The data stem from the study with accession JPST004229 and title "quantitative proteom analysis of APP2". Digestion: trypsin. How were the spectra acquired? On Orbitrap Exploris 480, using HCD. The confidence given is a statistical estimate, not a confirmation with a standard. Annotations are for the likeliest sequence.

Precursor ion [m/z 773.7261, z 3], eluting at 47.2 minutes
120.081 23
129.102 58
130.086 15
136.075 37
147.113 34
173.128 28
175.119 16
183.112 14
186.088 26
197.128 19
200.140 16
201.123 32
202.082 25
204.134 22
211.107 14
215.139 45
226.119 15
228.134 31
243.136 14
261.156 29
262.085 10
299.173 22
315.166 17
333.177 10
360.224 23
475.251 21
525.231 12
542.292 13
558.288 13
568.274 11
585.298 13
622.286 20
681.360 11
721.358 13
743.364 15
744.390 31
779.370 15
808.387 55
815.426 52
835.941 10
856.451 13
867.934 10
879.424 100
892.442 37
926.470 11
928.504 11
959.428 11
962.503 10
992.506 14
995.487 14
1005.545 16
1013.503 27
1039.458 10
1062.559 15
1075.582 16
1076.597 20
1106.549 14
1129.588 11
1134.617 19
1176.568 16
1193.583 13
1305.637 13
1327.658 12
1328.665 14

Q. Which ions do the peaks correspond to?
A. 147.11 (y1 +K) | 204.13 (y2 +G) | 261.16 (y3 +G) | 360.22 (y4 +V) | 475.25 (y5 +D) | 622.29 (y6 +M(ox)) | 721.36 (y7 +V) | 808.39 (y8 +S) | 879.42 (y9 +A) | 992.51 (y10 +I) | 1106.55 (y11 +N) | 1193.58 (y12 +S) | 867.93 (y17++) | 228.13 (b2 +LN) | 585.30 (b5 +DNK) | 926.47 (b8 +PPF) | 1013.50 (b9 +S) | 1327.66 (b12 +ISN) | 129.10 (y1-H2O) | 130.09 (y1-NH3) | 558.29 (y6-CH4SO) | 744.39 (y8-CH4SO) | 815.43 (y9-CH4SO) | 928.50 (y10-CH4SO) | 1129.59 (y12-CH4SO) | 835.94 (y17-CH4SO++) | 211.11 (b2-NH3) | 568.27 (b5-NH3) | 995.49 (b9-H2O) | 200.14 (a2) | 315.17 (a3) | 173.13 (SI-CO internal) | 183.11 (SI-H2O internal) | 201.12 (SI internal) | 202.08 (SN internal) | 299.17 (NIA internal) | 120.08 (imm F) | 1328.67 (b12 isotope)

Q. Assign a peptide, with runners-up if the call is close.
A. {"LNDNKPPFSISNIASVM(ox)DVGGK": "firm"}

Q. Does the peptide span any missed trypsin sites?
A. It has none.

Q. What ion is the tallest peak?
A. m/z 879.424 corresponds to y9, i.e. the last 9 residues (ASVMDVGGK), charge 1+.